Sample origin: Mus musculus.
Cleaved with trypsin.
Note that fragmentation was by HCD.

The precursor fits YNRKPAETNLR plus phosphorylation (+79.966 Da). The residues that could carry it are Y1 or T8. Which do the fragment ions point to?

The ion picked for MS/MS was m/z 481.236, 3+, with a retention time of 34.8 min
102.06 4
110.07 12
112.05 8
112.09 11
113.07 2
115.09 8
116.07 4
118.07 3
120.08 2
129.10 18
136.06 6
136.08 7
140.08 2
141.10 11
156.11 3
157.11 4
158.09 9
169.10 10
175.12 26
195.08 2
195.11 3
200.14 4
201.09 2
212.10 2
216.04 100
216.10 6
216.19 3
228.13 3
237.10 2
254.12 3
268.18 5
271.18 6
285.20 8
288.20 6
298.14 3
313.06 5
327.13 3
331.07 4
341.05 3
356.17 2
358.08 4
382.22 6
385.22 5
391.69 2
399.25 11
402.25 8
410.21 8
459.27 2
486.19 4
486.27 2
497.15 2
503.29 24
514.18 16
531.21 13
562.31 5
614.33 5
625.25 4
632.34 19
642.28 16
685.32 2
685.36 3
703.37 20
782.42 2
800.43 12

The answer is Y1, corresponding to Y[+79.9663]NRKPAETNLR. Evidence: y4 at 503.29, y5 at 632.34 and y6 at 703.37. Fits Y1. Does not fit T8.

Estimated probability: 99%
Fragment assignments: 102.06 imm. E, 112.09 imm. R-NH3, 136.08 imm. Y, 141.10 internal PA-CO, 157.11 y1-H2O, 158.09 y1-NH3, 169.10 internal PA, 175.12 y1, 200.14 internal NL-CO, 201.09 internal AE, 216.04 a1, 216.10 internal TN, 228.13 internal NL, 271.18 y2-NH3, 285.20 internal RK, 288.20 y2, 298.14 internal PAE, 341.05 b2-NH3, 358.08 b2, 385.22 y3-NH3, 399.25 internal NRK, 402.25 y3, 486.19 a3, 486.27 y4-NH3, 497.15 b3-NH3, 503.29 y4, 514.18 b3, 614.33 y5-H2O, 625.25 b4-NH3, 632.34 y5, 642.28 b4, 685.36 y6-H2O, 703.37 y6, 782.42 y7-H2O, 800.43 y7